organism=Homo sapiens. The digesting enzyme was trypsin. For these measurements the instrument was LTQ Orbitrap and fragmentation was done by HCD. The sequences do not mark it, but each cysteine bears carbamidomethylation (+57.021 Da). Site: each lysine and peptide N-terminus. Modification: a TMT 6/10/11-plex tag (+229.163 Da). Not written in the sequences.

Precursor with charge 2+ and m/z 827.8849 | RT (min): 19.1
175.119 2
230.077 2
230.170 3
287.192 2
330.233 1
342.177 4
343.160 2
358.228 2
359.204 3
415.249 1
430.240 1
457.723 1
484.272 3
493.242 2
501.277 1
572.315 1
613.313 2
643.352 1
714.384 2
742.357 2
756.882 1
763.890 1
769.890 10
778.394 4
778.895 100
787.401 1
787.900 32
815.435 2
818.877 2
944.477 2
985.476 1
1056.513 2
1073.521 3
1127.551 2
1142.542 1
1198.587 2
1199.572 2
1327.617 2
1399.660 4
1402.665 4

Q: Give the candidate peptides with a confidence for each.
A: GAGS[Phospho]EETAAAAAPSR 99%

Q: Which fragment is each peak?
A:
* 778.895 = precursor-H3PO4++
* 342.177 = y3-NH3+
* 230.170 = tag ion
* 484.272 = b4-H3PO4+
* 359.204 = y3+
* 1073.521 = y11+
* 815.435 = y9+
* 818.877 = precursor-H2O++
* 1198.587 = b12-H3PO4+
* 1199.572 = y13-H3PO4+
* 175.119 = y1+
* 287.192 = b1+
* 944.477 = y10+
* 358.228 = b2+
* 1056.513 = b10-H3PO4+
* 613.313 = b5-H3PO4+
* 1127.551 = b11-H3PO4+
* 742.357 = b6-H3PO4+
* 714.384 = y8+
* 430.240 = y4+
* 985.476 = b9-H3PO4+
* 501.277 = y5+
* 415.249 = b3+
* 643.352 = y7+
* 330.233 = a2+
* 1142.542 = y12-H3PO4+
* 572.315 = y6+

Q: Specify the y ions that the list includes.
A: y1, y3, y4, y5, y6, y7, y8, y9, y10 and y11.

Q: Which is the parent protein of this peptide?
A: AP-3 complex subunit beta-2 (AP3B2, Q13367), residues 279 to 293.